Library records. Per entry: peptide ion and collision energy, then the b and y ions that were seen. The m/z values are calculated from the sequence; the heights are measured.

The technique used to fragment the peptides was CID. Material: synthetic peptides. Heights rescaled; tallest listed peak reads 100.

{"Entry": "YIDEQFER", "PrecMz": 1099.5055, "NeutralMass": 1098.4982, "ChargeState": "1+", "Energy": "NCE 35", "mass_to_charge": [392.182, 451.230, 521.224, 579.289, 649.283, 708.331, 796.351, 823.358, 925.394, 936.442], "ab": [2, 1, 3, 21, 3, 100, 2, 7, 1, 1], "label": ["b_3", "y_3", "b_4", "y_4", "b_5", "y_5", "b_6", "y_6", "b_7", "y_7"]}

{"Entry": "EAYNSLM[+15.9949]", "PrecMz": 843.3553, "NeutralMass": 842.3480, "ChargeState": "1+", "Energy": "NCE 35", "mass_to_charge": [279.137, 364.150, 366.169, 478.193, 480.212, 565.225, 643.276, 678.309, 714.313], "ab": [17, 3, 18, 19, 40, 34, 96, 100, 3], "label": ["y_2", "b_3", "y_3", "b_4", "y_4", "b_5", "y_5", "b_6", "y_6"]}

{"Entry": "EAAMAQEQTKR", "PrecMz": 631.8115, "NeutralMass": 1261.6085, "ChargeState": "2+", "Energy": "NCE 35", "mass_to_charge": [272.124, 303.214, 395.214, 403.165, 404.262, 430.733, 474.202, 531.772, 532.320, 544.756, 567.290, 602.260, 661.363, 731.303, 789.421, 859.361, 860.458, 960.409, 1088.504], "ab": [3, 33, 1, 2, 100, 4, 2, 3, 2, 5, 5, 10, 2, 2, 2, 71, 30, 33, 17], "label": ["b_3", "y_2", "y_6^2", "b_4", "y_3", "y_7^2", "b_5", "y_9^2", "y_4", "b_10^2", "y_10^2", "b_6", "y_5", "b_7", "y_6", "b_8", "y_7", "b_9", "b_10"]}

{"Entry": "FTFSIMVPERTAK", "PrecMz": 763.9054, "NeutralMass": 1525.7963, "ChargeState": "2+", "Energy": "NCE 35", "mass_to_charge": [249.123, 319.198, 396.192, 466.255, 475.299, 483.224, 522.797, 566.313, 596.308, 604.341, 639.847, 690.371, 690.853, 701.394, 727.348, 800.462, 826.417, 931.503, 1044.587, 1131.619, 1208.613, 1278.688, 1309.661, 1380.698], "ab": [2, 1, 3, 3, 6, 3, 1, 4, 3, 3, 10, 2, 10, 100, 6, 30, 3, 58, 9, 7, 2, 2, 2, 6], "label": ["b_2", "y_3", "b_3", "y_8^2", "y_4", "b_4", "y_9^2", "y_10^2", "b_5", "y_5", "y_11^2", "y_12^2", "b_12^2", "y_6", "b_6", "y_7", "b_7", "y_8", "y_9", "y_10", "b_10", "y_11", "b_11", "b_12"]}

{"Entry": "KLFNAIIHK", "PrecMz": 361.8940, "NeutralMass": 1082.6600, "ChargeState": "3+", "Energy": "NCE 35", "mass_to_charge": [147.113, 199.132, 252.152, 255.674, 284.172, 287.671, 291.192, 344.213, 397.256, 421.748, 469.285, 478.290, 503.298, 510.340, 574.335, 581.377, 687.419, 695.420], "ab": [3, 5, 3, 11, 8, 5, 5, 5, 100, 8, 11, 40, 10, 23, 50, 3, 3, 2], "label": ["y_1", "y_3^2", "b_4^2", "y_4^2", "y_2", "b_5^2", "y_5^2", "b_6^2", "y_3", "y_7^2", "b_8^2", "y_8^2", "b_4", "y_4", "b_5", "y_5", "b_6", "y_6"]}

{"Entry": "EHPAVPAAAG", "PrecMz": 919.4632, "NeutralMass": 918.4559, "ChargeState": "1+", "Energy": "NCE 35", "mass_to_charge": [267.109, 386.203, 485.272, 534.267, 631.320, 653.362, 702.357, 773.394, 844.431], "ab": [1, 31, 8, 100, 7, 51, 5, 26, 53], "label": ["b_2", "y_5", "y_6", "b_5", "b_6", "y_8", "b_7", "b_8", "b_9"]}

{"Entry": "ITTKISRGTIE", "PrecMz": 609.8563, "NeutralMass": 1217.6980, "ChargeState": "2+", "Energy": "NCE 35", "mass_to_charge": [215.139, 261.145, 288.161, 316.187, 322.703, 331.677, 388.219, 400.753, 419.214, 429.264, 444.282, 452.267, 479.788, 502.790, 536.330, 553.314, 557.366, 575.315, 644.398, 662.347, 775.431, 800.499, 857.520, 903.526, 958.568, 1004.573, 1071.652, 1105.621], "ab": [7, 9, 1, 2, 2, 3, 2, 5, 4, 18, 15, 22, 19, 87, 60, 64, 30, 15, 7, 71, 100, 14, 14, 19, 19, 23, 5, 2], "label": ["b_2", "y_2", "y_5^2", "b_3", "b_6^2", "y_6^2", "y_7^2", "b_7^2", "y_4", "b_8^2", "b_4", "y_8^2", "b_9^2", "y_9^2", "b_10^2", "y_10^2", "b_5", "y_5", "b_6", "y_6", "y_7", "b_7", "b_8", "y_8", "b_9", "y_9", "b_10", "y_10"]}

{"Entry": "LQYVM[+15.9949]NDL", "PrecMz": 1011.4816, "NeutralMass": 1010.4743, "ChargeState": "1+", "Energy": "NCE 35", "mass_to_charge": [361.172, 405.213, 504.282, 508.207, 607.276, 651.317, 765.360, 770.339, 880.387, 898.398], "ab": [4, 7, 9, 34, 18, 33, 24, 72, 100, 6], "label": ["y_3", "b_3", "b_4", "y_4", "y_5", "b_5", "b_6", "y_6", "b_7", "y_7"]}

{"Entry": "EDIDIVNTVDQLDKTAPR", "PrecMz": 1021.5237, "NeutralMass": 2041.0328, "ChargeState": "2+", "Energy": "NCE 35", "mass_to_charge": [343.209, 358.161, 444.257, 473.188, 522.278, 571.812, 572.352, 586.272, 622.336, 679.357, 685.340, 687.378, 728.891, 785.433, 799.383, 800.462, 842.947, 850.423, 885.941, 899.489, 900.431, 928.521, 957.002, 999.499, 1043.548, 1114.526, 1142.616, 1242.585, 1243.664, 1355.669, 1357.707, 1456.775, 1470.696, 1569.859, 1598.791, 1684.886, 1699.839, 1770.876], "ab": [11, 3, 17, 15, 3, 2, 82, 13, 4, 18, 9, 24, 17, 48, 4, 21, 21, 1, 3, 96, 14, 100, 7, 11, 70, 10, 44, 2, 46, 4, 95, 53, 9, 3, 2, 3, 5, 7], "label": ["y_3", "b_3", "y_4", "b_4", "y_9^2", "y_10^2", "y_5", "b_5", "y_11^2", "y_12^2", "b_6", "y_6", "y_13^2", "y_14^2", "b_7", "y_7", "y_15^2", "b_15^2", "b_16^2", "y_16^2", "b_8", "y_8", "y_17^2", "b_9", "y_9", "b_10", "y_10", "b_11", "y_11", "b_12", "y_12", "y_13", "b_13", "y_14", "b_14", "y_15", "b_15", "b_16"]}

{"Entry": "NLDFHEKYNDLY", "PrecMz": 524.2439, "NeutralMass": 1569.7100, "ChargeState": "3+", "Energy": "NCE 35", "mass_to_charge": [182.081, 228.134, 295.165, 343.161, 410.192, 442.717, 541.251, 581.270, 614.785, 638.783, 672.299, 687.298, 695.325, 728.841, 756.331], "ab": [35, 11, 2, 3, 1, 4, 2, 5, 8, 15, 64, 46, 100, 7, 1], "label": ["y_1", "b_2", "y_2", "b_3", "y_3", "b_7^2", "y_8^2", "b_9^2", "y_9^2", "b_10^2", "y_10^2", "y_5", "b_11^2", "y_11^2", "b_6"]}

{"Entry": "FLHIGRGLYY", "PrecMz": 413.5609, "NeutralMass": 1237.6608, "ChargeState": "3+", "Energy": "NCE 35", "mass_to_charge": [182.081, 261.160, 336.179, 345.145, 364.690, 391.227, 398.219, 447.769, 489.761, 511.303, 515.250, 529.301], "ab": [25, 3, 1, 3, 8, 4, 9, 10, 16, 2, 8, 100], "label": ["y_1", "b_2", "y_5^2", "y_2", "y_6^2", "b_7^2", "b_3", "b_8^2", "y_8^2", "b_4", "y_4", "b_9^2"]}

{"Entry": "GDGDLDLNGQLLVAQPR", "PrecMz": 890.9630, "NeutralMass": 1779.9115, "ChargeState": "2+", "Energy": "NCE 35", "mass_to_charge": [272.172, 345.104, 400.230, 458.188, 471.267, 570.336, 573.215, 683.420, 686.299, 718.915, 776.428, 796.504, 800.342, 804.939, 857.364, 862.452, 924.562, 981.584, 985.422, 1095.627, 1098.506, 1208.711, 1211.590, 1310.659, 1323.738, 1381.696, 1436.822, 1509.754, 1606.807], "ab": [20, 5, 39, 4, 100, 92, 11, 54, 12, 3, 1, 44, 8, 9, 4, 3, 11, 57, 9, 63, 19, 40, 33, 60, 34, 44, 5, 56, 1], "label": ["y_2", "b_4", "y_3", "b_5", "y_4", "y_5", "b_6", "y_6", "b_7", "y_13^2", "y_14^2", "y_7", "b_8", "y_15^2", "b_9", "y_16^2", "y_8", "y_9", "b_10", "y_10", "b_11", "y_11", "b_12", "b_13", "y_12", "b_14", "y_13", "b_15", "b_16"]}

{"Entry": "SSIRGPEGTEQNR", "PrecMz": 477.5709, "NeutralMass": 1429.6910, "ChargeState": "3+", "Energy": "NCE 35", "mass_to_charge": [175.119, 288.155, 289.162, 324.159, 352.670, 364.190, 392.701, 417.220, 443.225, 444.257, 465.717, 494.228, 501.278, 507.746, 546.263, 572.279, 628.821, 647.311, 704.332, 727.373, 784.395], "ab": [11, 5, 11, 11, 16, 26, 11, 42, 37, 16, 100, 5, 16, 32, 32, 37, 26, 11, 16, 21, 11], "label": ["y_1", "b_3", "y_2", "y_5^2", "y_6^2", "b_7^2", "b_8^2", "y_3", "b_9^2", "b_4", "y_8^2", "y_9^2", "b_5", "b_10^2", "y_4", "y_10^2", "y_11^2", "y_5", "y_6", "b_7", "b_8"]}

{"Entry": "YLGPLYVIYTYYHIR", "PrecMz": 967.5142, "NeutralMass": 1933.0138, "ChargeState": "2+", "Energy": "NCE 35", "mass_to_charge": [288.203, 334.176, 425.262, 431.229, 508.253, 544.313, 564.795, 588.325, 614.330, 695.861, 707.376, 751.389, 752.403, 800.930, 806.445, 823.916, 829.440, 852.436, 880.458, 885.983, 919.529, 1015.500, 1082.592, 1128.584, 1183.640, 1227.652, 1346.703, 1390.715, 1503.799, 1509.766, 1600.852, 1646.825, 1657.874, 1759.909], "ab": [3, 1, 11, 5, 1, 10, 3, 27, 2, 6, 23, 27, 9, 32, 31, 7, 84, 46, 7, 13, 30, 89, 14, 100, 8, 80, 6, 25, 3, 3, 5, 5, 8, 10], "label": ["y_2", "b_3", "y_3", "b_4", "y_7^2", "b_5", "y_8^2", "y_4", "y_9^2", "y_10^2", "b_6", "y_5", "y_11^2", "y_12^2", "b_7", "b_13^2", "y_13^2", "y_6", "b_14^2", "y_14^2", "b_8", "y_7", "b_9", "y_8", "b_10", "y_9", "b_11", "y_10", "y_11", "b_12", "y_12", "b_13", "y_13", "b_14"]}